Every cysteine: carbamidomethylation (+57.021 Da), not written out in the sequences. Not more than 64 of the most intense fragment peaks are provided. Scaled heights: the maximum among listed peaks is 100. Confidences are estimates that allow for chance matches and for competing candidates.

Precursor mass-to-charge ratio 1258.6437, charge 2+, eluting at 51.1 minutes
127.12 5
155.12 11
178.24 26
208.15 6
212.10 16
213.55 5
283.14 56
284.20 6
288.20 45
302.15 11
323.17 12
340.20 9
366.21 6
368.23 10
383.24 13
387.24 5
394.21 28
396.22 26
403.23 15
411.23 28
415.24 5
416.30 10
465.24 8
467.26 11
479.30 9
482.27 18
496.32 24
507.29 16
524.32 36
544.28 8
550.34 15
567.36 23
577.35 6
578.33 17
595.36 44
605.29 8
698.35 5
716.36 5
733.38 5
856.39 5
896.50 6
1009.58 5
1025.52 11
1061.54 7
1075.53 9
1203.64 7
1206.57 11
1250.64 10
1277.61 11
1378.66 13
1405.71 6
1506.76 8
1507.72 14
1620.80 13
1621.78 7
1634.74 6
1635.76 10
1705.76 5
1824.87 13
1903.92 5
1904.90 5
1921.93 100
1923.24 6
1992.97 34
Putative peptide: [+26.0157]-ANAIAPGFIETAMTQQLSDDIRK
Estimated confidence: 0.35
Also possible: none
Observed mass: 2515.273 Da
Peak annotations:
127.12 5 unknown
155.12 11 unknown
178.24 26 unknown
208.15 6 unknown
212.10 16 b2
213.55 5 unknown
283.14 56 b3
284.20 6 unknown
288.20 45 unknown
302.15 11 unknown
323.17 12 unknown
340.20 9 unknown
366.21 6 unknown
368.23 10 a4
383.24 13 unknown
387.24 5 unknown
394.21 28 unknown
396.22 26 b4
403.23 15 unknown
411.23 28 unknown
415.24 5 unknown
416.30 10 y3
465.24 8 unknown
467.26 11 b5
479.30 9 unknown
482.27 18 unknown
496.32 24 unknown
507.29 16 unknown
524.32 36 unknown
544.28 8 unknown
550.34 15 unknown
567.36 23 unknown
577.35 6 unknown
578.33 17 unknown
595.36 44 unknown
605.29 8 unknown
698.35 5 unknown
716.36 5 y6-NH3
733.38 5 y6
856.39 5 unknown
896.50 6 unknown
1009.58 5 unknown
1025.52 11 y18(2+)
1061.54 7 unknown
1075.53 9 unknown
1203.64 7 y10
1206.57 11 unknown
1250.64 10 unknown
1277.61 11 unknown
1378.66 13 unknown
1405.71 6 y12
1506.76 8 y13
1507.72 14 unknown
1620.80 13 unknown
1621.78 7 unknown
1634.74 6 unknown
1635.76 10 unknown
1705.76 5 unknown
1824.87 13 unknown
1903.92 5 unknown
1904.90 5 unknown
1921.93 100 unknown
1923.24 6 unknown
1992.97 34 unknown

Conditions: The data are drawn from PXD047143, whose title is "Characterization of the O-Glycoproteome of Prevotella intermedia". Origin (species): Prevotella intermedia ATCC 25611 = DSM 20706. Recorded for this sample: strain: ATCC 25611. Digestion enzyme: trypsin. MS/MS on Orbitrap Fusion Lumos, fragmentation by HCD.